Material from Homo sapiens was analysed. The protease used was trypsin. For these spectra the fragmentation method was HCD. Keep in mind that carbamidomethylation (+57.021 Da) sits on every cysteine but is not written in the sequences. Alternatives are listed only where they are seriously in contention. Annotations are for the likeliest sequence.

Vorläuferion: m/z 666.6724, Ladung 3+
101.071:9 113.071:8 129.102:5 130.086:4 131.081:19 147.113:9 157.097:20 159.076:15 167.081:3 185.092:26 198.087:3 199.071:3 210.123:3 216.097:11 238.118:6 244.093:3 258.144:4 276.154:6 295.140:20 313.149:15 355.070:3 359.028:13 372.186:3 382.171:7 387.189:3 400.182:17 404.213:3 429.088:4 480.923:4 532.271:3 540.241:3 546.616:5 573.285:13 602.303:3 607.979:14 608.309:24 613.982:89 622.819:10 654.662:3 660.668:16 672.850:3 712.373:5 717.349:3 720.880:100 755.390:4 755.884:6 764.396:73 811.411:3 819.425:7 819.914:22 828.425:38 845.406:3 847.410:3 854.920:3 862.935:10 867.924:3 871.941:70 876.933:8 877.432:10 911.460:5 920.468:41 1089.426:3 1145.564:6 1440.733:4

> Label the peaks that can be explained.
[(720.880, "y13++"), (613.982, "y17+++"), (764.396, "y14++"), (871.941, "y16++"), (920.468, "y17++"), (828.425, "y15++"), (185.092, "int. PS"), (819.914, "y15-NH3++"), (295.140, "int. PSQ-H2O"), (157.097, "int. VG"), (131.081, "a2"), (400.182, "int. PSQS"), (660.668, "precursor-H2O+++"), (159.076, "b2"), (313.149, "int. PSQ"), (573.285, "y10++"), (216.097, "int. SQ"), (862.935, "y16-H2O++"), (622.819, "y11++"), (147.113, "y1"), (101.071, "imm Q"), (819.425, "y15-H2O++"), (755.884, "y14-NH3++"), (276.154, "y2"), (1145.564, "y10"), (238.118, "b3-H2O"), (712.373, "y13-NH3++"), (129.102, "y1-H2O"), (911.460, "y17-H2O++"), (755.390, "y14-H2O++"), (258.144, "y2-H2O"), (130.086, "y1-NH3"), (532.271, "y4"), (167.081, "int. PS-H2O"), (198.087, "int. SQ-H2O"), (540.241, "b6-H2O"), (717.349, "y6"), (845.406, "y7"), (404.213, "y3"), (387.189, "y3-NH3")]

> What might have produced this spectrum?
GTPSQSPVVGRSQGQQQEK
Conf.: 0.99
Not ruled out: none close